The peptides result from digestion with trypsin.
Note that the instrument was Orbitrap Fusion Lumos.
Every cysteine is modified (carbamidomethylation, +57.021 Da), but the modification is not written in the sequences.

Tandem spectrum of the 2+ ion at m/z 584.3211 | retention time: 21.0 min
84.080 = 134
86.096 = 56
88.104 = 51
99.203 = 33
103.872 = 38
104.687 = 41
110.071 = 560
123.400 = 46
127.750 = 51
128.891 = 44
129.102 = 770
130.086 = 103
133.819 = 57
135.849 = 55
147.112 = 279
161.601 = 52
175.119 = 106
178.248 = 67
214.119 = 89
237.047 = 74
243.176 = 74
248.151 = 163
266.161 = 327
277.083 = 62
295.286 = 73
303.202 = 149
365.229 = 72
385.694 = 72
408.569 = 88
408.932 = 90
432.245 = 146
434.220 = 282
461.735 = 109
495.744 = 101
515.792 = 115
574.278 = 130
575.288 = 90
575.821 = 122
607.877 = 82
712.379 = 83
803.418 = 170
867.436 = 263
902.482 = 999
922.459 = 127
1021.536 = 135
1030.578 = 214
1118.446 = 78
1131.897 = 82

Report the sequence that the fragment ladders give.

The precursor at m/z 584.3211 with charge 2+ has a neutral mass of 1166.628 Da.

y series, read from the C-terminus, starting from water plus a proton (19.018):
y1 147.112: +128.094 = K
y(n) 303.202: +156.090 = a gap that fits R, or G + V (order open)
y(n) 432.245: +129.043 = E
y(n) 803.418: +371.173 = unidentified residues
y(n) 902.482: +99.064 = V
y(n) 1030.578: +128.096 = K
From the final y ion to the whole peptide (MH+): 137.06 = H

b-ion series, N-terminus onward, starting at 1.007 (a proton):
b2 266.161: +265.154 = a gap that fits H + K (order open)
b3 365.229: +99.068 = V
b(n) 922.459: +557.230 = unidentified residues
b(n) 1021.536: +99.077 = V
Taking water and the last b ion from MH+ leaves 128.09 = K

Between the cleavages of b 922.459 and y 303.202, by the precursor mass: 57.02 = G

Reading, N- to C-terminus: HKV(371.173 Da)EGVK (unresolved stretches are given as masses).

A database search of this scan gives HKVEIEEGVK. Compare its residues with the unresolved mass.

371.173 Da is EIE, whose residues add up to 371.169.
Total: 1166.630 Da calculated, 1166.628 Da from the precursor.

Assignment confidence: 0.99
What each peak is: 902.482 [y8], 129.102 [y1-H2O], 110.071 [imm(H)], 266.161 [b2], 147.112 [y1], 1030.578 [y9], 803.418 [y7], 248.151 [b2-H2O], 303.202 [y3], 432.245 [y4], 1021.536 [b9], 84.080 [imm(K-NH3)], 922.459 [b8], 515.792 [y9 2+], 461.735 [b8 2+], 130.086 [y1-NH3], 365.229 [b3], 86.096 [imm(L/I)]